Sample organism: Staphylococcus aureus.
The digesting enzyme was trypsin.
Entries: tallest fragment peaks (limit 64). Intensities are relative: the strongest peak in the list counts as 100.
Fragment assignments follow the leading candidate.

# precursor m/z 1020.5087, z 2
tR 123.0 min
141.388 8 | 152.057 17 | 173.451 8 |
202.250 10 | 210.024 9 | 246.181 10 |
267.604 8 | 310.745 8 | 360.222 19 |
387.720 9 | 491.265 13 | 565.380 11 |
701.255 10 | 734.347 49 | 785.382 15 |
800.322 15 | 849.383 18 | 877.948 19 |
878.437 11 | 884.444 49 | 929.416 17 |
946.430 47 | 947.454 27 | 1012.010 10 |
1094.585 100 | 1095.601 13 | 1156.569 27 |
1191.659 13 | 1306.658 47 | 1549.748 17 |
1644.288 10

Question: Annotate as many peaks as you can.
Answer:
246.18  y2+
360.22  y3+
491.27  y4+
734.35  y7+
785.38  b7+
849.38  y8+
877.95  y16++
884.44  b8+
929.42  y9-NH3+
946.43  y9+
947.45  b18++
1012.01  precursor-NH3++
1094.59  b10+
1156.57  y11+
1191.66  b11+
1306.66  b12+
1549.75  b15+

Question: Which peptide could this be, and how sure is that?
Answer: GLDDEVRVPLPN[+0.9840]GGEMNVK (prob. 0.99)

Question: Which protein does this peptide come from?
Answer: Transcription elongation factor GreA (greA, P64283), residues 135 to 153.

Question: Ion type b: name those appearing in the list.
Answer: b7, b8, b10, b11, b12, b15 and b18.